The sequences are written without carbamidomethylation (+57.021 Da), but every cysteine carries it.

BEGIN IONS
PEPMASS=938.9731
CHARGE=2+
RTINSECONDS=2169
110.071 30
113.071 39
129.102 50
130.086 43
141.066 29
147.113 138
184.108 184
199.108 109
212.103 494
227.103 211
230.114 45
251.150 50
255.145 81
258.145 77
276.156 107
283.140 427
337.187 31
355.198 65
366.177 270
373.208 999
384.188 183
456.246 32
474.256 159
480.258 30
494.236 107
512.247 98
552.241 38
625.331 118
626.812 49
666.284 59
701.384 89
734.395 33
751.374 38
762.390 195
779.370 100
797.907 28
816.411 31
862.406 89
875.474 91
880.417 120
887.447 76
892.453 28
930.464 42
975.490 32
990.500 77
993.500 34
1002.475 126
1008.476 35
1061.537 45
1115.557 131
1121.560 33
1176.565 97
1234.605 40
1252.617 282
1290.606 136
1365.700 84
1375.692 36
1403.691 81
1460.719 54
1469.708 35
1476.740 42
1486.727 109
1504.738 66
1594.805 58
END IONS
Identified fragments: 147.113 y1, 276.156 y2, 373.208 y3, 474.256 y4, 701.384 y6, 816.411 y7, 887.447 y8, 1002.475 y9, 1115.557 y10, 1252.617 y11, 626.812 y11^2, 1365.700 y12, 1594.805 y14, 797.907 y14^2, 141.066 b1, 212.103 b2, 283.140 b3, 384.188 b4, 512.247 b5, 625.331 b6, 762.390 b7, 875.474 b8, 990.500 b9, 1061.537 b10, 1176.565 b11, 1290.606 b12, 1403.691 b13, 1504.738 b14, 129.102 y1-18, 130.086 y1-17, 258.145 y2-18, 355.198 y3-18, 456.246 y4-18, 1234.605 y11-18, 1476.740 y13-17, 366.177 b4-18, 494.236 b5-18, 1486.727 b14-18, 113.071 a1, 184.108 a2, 255.145 a3, 734.395 a7, 1375.692 a13, 930.464 precursor-17^2, 199.108 int TP, 227.103 int PE, 230.114 int TQ, 251.150 int IH, 480.258 int TQIH, 110.071 immonium H
Possible peptides: {"(+26.02)-NAATQIHLDADNLTPEK": "very likely, 90%"}
Mods: an acetaldehyde adduct on the N-terminus
Bond coverage: 16 of 16
Precursor neutral mass: 1875.932 Da
Stretches of unproven order: none

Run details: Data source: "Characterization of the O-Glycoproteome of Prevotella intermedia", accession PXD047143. Taxon: Prevotella intermedia ATCC 25611 = DSM 20706. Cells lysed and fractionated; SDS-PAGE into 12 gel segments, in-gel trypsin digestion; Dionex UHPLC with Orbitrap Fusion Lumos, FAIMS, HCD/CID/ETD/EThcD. Sample details: strain: ATCC 25611. Cleavage enzyme: trypsin. The measurements were made on Orbitrap Fusion Lumos.